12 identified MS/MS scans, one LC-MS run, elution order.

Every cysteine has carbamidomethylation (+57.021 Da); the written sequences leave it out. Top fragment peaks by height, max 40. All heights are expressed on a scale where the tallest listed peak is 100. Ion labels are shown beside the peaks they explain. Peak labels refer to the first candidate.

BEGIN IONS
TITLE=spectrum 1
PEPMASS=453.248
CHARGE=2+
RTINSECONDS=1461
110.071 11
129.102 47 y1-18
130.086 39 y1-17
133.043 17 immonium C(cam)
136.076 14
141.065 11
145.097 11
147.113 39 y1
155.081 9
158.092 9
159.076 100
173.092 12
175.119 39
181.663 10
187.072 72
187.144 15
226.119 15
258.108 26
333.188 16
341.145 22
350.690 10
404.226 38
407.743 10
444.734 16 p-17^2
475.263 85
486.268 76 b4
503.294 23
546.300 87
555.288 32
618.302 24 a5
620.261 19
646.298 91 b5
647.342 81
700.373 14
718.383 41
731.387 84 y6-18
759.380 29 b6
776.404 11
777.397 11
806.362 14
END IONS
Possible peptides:
1. RVTECLK	confident, 98%
Backbone bonds with an ion: 3 of 6
Protein's organism: Mycobacterium tuberculosis
Probable second peptide in the scan: DAATAAASAR/2 at m/z 452.73, with y1 175.12, b2 187.07, b3 258.11, y3 333.19, y4 404.23, y5 475.26, y6 546.30, y8 718.38

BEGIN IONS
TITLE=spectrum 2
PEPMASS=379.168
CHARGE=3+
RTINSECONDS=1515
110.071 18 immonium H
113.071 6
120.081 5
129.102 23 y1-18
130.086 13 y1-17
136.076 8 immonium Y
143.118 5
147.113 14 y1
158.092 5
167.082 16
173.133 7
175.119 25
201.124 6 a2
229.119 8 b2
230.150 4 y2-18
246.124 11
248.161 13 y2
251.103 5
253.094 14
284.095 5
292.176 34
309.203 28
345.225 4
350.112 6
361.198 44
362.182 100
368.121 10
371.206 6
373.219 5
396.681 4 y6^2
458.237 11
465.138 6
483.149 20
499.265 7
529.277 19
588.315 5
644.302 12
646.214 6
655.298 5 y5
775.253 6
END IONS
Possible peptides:
1. IDDHDYETK	confident, 99%
Backbone bonds with an ion: 5 of 8
Protein's organism: Mycobacterium tuberculosis

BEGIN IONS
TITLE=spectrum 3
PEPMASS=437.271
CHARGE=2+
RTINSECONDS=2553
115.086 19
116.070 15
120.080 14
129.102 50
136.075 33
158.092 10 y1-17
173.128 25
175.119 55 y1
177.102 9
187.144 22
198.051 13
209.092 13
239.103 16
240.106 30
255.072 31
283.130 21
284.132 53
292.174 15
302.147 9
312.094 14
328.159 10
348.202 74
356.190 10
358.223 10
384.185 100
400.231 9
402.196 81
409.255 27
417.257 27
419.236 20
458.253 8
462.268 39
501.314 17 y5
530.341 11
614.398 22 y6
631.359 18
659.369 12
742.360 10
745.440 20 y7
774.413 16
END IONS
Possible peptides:
1. KMIAAALR	probable, 90%
Backbone bonds with an ion: 4 of 7
Protein's organism: Mycobacterium tuberculosis

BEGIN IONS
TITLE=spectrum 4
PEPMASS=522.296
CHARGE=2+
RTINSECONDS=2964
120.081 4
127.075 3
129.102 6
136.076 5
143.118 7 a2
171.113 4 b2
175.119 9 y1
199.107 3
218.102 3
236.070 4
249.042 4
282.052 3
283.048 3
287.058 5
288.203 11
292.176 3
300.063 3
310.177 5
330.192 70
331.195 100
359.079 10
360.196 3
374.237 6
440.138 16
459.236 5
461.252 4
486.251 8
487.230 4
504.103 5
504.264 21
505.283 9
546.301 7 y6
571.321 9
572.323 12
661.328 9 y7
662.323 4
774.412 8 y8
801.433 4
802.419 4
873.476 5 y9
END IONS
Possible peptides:
1. AVVIDGAGSVR	probable, 90%
Backbone bonds with an ion: 5 of 10
Protein's organism: Mycobacterium tuberculosis

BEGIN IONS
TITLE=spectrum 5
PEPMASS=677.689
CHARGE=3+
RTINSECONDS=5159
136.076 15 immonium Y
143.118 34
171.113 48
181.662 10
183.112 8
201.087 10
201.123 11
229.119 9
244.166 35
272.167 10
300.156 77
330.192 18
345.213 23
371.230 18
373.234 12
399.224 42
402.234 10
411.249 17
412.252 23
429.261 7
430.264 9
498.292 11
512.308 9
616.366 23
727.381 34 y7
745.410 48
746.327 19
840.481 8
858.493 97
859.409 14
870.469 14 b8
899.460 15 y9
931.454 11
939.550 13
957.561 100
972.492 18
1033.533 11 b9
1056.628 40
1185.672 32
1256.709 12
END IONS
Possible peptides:
1. VRDIAVTDYVTAPAGTEPR	probable, 90%
Backbone bonds with an ion: 4 of 18
Protein's organism: Mycobacterium tuberculosis
Probable second peptide in the scan: VAEVVLETLGTPK/2 at m/z 678.39, with b2 171.11, y2 244.17, b3 300.16, y3 345.21, b4 399.22, y4 402.23, b5 498.29, y6 616.37, y7 745.41, y8 858.49, y9 957.56, y10 1056.63, y11 1185.67, y12 1256.71

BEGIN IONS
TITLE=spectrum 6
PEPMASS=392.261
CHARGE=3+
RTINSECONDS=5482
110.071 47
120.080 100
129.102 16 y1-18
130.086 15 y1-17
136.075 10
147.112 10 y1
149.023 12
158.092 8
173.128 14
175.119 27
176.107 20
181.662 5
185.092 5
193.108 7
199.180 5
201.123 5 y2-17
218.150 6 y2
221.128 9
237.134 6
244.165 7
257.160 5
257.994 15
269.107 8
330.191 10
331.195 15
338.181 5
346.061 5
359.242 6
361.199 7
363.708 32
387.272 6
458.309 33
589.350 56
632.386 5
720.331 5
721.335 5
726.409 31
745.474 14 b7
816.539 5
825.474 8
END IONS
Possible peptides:
1. LPIRPPALVAK	probable, 90%
Backbone bonds with an ion: 3 of 10
Protein's organism: Mycobacterium tuberculosis
Probable second peptide in the scan: FTTVHMALVR/3 at m/z 392.22, with y1 175.12, y3 387.27, y4 458.31, y5 589.35, y6 726.41, y7 825.47

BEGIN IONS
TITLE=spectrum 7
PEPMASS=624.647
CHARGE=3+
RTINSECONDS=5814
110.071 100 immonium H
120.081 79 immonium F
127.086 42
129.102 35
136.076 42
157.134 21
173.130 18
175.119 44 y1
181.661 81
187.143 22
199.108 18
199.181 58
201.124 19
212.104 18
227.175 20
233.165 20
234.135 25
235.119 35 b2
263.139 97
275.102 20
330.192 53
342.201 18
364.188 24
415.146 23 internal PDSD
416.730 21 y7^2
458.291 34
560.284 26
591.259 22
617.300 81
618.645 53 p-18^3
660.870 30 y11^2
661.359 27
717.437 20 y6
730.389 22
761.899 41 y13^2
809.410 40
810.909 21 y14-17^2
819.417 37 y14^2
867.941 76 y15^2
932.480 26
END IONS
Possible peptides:
1. HPDSDIFLDDVTVSRR	probable, 90%
Backbone bonds with an ion: 7 of 15
Protein's organism: Mycobacterium tuberculosis

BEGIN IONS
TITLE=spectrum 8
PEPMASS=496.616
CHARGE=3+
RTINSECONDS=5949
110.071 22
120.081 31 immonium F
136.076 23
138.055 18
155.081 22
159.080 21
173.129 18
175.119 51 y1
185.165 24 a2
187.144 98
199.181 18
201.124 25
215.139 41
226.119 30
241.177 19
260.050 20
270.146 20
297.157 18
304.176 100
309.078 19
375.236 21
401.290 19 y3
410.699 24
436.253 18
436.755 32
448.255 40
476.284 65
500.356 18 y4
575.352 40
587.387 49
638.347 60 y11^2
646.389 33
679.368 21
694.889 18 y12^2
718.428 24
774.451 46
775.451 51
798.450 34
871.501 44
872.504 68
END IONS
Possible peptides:
1. VLGQGFDRDVLLR	probable, 90%
Backbone bonds with an ion: 5 of 12
Protein's organism: Mycobacterium tuberculosis
Probable second peptide in the scan: TLLSSIPGAAVTSIR/3 at m/z 495.96, with b2 215.14, y3 375.24, y4 476.28, y5 575.35, y6 646.39, y8 774.45, y9 871.50

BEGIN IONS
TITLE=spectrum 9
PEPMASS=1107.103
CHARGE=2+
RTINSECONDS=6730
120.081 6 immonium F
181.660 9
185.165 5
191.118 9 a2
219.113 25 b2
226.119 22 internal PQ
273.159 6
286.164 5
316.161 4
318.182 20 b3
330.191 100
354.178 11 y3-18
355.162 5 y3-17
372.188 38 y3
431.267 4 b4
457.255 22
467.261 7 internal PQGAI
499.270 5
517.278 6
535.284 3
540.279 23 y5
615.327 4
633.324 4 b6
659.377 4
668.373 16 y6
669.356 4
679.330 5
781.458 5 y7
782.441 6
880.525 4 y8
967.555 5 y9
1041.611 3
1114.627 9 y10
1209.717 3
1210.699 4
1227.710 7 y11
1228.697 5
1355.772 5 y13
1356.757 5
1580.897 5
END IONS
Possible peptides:
1. FAVLSDPQGAIFSVLKPAPQQ	confident, 99%
Backbone bonds with an ion: 13 of 20
Protein's organism: Mycobacterium tuberculosis

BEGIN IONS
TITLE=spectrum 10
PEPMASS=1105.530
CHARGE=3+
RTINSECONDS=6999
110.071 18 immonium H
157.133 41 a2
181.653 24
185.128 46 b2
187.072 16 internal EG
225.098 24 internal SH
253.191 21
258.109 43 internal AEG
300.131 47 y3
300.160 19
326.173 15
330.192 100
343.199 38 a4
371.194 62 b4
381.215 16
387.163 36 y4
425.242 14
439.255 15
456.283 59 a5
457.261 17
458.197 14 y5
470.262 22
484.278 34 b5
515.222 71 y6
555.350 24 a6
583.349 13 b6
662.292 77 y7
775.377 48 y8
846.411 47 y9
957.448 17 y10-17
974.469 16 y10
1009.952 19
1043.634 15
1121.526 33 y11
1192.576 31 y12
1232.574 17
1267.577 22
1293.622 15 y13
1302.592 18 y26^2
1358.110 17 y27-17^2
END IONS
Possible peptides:
1. LAEGLVQAAALMEGHEADSQTAFQALFGASHGS	confident, 99%
Backbone bonds with an ion: 16 of 32
Protein's organism: Mycobacterium tuberculosis

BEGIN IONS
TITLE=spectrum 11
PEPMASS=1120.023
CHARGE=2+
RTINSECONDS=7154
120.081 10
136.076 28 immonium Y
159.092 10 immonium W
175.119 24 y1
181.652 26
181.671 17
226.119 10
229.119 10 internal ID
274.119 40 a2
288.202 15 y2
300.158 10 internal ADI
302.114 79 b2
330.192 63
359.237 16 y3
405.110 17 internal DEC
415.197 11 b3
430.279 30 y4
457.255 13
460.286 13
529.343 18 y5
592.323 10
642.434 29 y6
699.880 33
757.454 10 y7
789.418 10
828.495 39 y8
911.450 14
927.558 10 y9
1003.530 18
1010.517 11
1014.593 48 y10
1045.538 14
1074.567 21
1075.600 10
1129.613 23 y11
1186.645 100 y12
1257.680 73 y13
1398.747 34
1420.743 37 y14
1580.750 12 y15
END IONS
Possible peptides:
1. DWIDECYAGDSVADIVAALR	confident, 99%
Backbone bonds with an ion: 17 of 19
Protein's organism: Mycobacterium tuberculosis

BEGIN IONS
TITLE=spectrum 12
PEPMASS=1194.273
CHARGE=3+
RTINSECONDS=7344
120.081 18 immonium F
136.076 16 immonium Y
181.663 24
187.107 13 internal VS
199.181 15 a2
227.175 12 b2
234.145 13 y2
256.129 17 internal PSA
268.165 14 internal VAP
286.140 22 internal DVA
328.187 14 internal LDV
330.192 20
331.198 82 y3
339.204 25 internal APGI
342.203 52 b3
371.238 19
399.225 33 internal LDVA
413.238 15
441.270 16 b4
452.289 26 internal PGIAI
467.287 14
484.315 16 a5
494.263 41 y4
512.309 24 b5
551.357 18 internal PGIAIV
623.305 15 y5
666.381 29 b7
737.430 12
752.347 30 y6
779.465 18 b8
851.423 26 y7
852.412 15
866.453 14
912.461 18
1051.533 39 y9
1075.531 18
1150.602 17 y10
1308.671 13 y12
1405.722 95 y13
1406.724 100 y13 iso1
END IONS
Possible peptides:
1. LLDVAPGIAIVDEAYGEFSSQPSAVSLVEEYPSK	probable, 90%
Backbone bonds with an ion: 16 of 33
Protein's organism: Mycobacterium tuberculosis

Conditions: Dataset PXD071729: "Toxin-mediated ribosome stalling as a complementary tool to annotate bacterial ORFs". The sample material stems from Mycobacterium tuberculosis H37Rv. Proteins were digested with trypsin. Mass spectrometer: Orbitrap Eclipse.